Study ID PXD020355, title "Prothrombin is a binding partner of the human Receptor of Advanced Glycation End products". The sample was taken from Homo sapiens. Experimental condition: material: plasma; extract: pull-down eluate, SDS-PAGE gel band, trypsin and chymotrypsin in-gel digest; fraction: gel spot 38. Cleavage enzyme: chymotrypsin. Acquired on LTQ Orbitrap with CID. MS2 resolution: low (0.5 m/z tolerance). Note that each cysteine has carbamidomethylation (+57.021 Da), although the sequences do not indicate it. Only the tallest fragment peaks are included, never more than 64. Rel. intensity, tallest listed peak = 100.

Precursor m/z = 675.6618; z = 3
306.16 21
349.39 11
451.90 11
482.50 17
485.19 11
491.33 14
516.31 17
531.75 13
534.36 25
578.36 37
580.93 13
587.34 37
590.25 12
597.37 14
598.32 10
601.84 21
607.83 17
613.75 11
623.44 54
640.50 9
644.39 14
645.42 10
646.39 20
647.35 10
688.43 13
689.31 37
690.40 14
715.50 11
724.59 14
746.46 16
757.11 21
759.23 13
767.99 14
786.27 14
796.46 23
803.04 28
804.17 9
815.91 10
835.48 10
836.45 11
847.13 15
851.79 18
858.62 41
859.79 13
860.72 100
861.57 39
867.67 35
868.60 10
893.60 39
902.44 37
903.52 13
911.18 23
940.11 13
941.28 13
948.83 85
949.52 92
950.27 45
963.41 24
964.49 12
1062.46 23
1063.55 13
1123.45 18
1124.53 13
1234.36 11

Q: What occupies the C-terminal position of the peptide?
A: The residue is tryptophan (W).

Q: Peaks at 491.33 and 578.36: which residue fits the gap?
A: Gap of 87.03 observed, consistent with residue mass 87.03 for serine (S).

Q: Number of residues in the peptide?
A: 17 residues.

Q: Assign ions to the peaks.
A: 306.16 [y2], 491.33 [y4], 578.36 [y5], 902.44 [y8], 451.90 [y8²⁺], 1062.46 [y9], 531.75 [y9²⁺], 746.46 [y13²⁺], 803.04 [y14²⁺], 867.67 [y15²⁺], 948.83 [y16²⁺], 534.36 [b4], 963.41 [b8], 482.50 [b8²⁺], 1123.45 [b9], 724.59 [b12²⁺], 767.99 [b13²⁺], 796.46 [b14²⁺], 860.72 [b15²⁺], 911.18 [b16²⁺], 689.31 [y6-NH3], 644.39 [b5-H2O], 715.50 [b12-H2O²⁺], 690.40 [y6-NH3+i], 903.52 [y8+i], 964.49 [b8+i], 1063.55 [y9+i], 1124.53 [b9+i]

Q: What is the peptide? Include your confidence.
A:
1) KYEIKEGDCPVQSGKTW, confident

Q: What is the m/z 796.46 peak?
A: The peak at m/z 796.46 is b14²⁺: the first 14 residues (KYEIKEGDCPVQSG), charge 2+.

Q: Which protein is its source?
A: Kininogen-1 (KNG1, P01042), residues 75 to 91.